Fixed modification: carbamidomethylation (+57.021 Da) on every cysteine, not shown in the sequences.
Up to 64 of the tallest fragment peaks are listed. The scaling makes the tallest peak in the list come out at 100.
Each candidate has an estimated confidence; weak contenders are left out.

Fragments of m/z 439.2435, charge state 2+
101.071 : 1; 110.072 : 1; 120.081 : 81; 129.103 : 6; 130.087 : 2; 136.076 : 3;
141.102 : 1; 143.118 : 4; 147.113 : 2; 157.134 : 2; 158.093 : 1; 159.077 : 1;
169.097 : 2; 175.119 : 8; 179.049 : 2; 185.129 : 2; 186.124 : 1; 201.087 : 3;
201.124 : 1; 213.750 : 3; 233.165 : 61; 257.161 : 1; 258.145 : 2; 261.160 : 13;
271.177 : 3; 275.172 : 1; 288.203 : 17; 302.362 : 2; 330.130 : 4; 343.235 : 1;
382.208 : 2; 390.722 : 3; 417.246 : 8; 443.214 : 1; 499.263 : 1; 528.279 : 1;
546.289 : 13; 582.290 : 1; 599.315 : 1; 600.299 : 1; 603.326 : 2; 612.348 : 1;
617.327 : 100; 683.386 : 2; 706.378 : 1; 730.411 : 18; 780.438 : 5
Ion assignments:
120.081,imm F
157.134,int. LA-CO
158.093,y1-NH3
175.119,y1
185.129,int. LA
201.087,int. AE
233.165,a2
261.160,b2
271.177,y2-NH3
288.203,y2
330.130,int. AEE
417.246,y3
443.214,int. LAEE
528.279,y4-H2O
546.289,y4
599.315,y5-H2O
600.299,y5-NH3
617.327,y5
730.411,y6
Candidate sequences:
* FLAEEIR (99%)
Molecular formula: C40H64N10O12
Calculated monoisotopic mass: 876.4705 Da
Precursor mass error: +2.2 ppm
Cleavages seen: 6 of 6

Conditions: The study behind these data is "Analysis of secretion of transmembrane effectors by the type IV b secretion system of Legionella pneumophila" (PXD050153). This sample is of Legionella pneumophila origin. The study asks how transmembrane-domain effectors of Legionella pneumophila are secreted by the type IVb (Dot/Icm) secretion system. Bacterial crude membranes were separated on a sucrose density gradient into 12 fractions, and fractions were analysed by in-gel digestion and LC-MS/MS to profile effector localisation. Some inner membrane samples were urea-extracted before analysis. Enzymatic digestion was performed using trypsin. Data were collected with HCD fragmentation on Q Exactive.